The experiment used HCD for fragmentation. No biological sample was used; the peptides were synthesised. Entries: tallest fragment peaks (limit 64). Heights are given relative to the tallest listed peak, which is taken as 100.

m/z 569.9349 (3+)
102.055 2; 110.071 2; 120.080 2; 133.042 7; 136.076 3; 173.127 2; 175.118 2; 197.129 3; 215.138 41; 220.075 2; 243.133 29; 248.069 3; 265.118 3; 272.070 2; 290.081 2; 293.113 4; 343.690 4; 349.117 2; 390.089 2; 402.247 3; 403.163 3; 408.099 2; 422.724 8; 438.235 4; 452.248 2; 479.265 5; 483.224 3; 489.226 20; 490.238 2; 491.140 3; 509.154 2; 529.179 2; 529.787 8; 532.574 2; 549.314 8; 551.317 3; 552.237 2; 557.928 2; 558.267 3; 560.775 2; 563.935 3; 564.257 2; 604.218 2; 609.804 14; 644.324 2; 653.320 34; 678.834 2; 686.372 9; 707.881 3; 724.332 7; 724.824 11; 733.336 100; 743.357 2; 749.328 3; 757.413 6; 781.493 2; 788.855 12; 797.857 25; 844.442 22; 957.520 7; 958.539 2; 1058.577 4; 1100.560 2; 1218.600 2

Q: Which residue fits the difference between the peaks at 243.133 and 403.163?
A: The gap equals 160.030 and corresponds to cysteine (C) with carbamidomethylation, which has a residue mass of 160.031.

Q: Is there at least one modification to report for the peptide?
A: Yes. Present: carbamidomethylation on C3 and carbamidomethylation on C5.

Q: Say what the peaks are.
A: immonium E = 102.055, immonium H = 110.071, immonium F = 120.080, immonium C(cam) = 133.042, y1 = 175.118, a2 = 215.138, internal C[+57.0215]S-CO = 220.075, b2 = 243.133, internal C[+57.0215]S = 248.069, internal EC[+57.0215]-H2O = 272.070, internal EC[+57.0215] = 290.081, y5++ = 343.690, internal SC[+57.0215]T = 349.117, internal C[+57.0215]SC[+57.0215]-H2O = 390.089, y3 = 402.247, b3 = 403.163, internal C[+57.0215]SC[+57.0215] = 408.099, y7++ = 422.724, y8++ = 479.265, y12+++ = 489.226, y9++ = 529.787, y4 = 549.314, prec-H2O+++ = 563.935, prec-NH3+++ = 564.257, y10++ = 609.804, y11++ = 653.320, y5 = 686.372, y12-H2O++ = 724.332, y12-NH3++ = 724.824, y12++ = 733.336, y6 = 757.413, y13-H2O++ = 788.855, y13++ = 797.857, y7 = 844.442, y8 = 957.520, y9 = 1058.577, y10 = 1218.600

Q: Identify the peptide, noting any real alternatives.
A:
* LEC[+57.0215]SC[+57.0215]TISAHFNLR | 0.99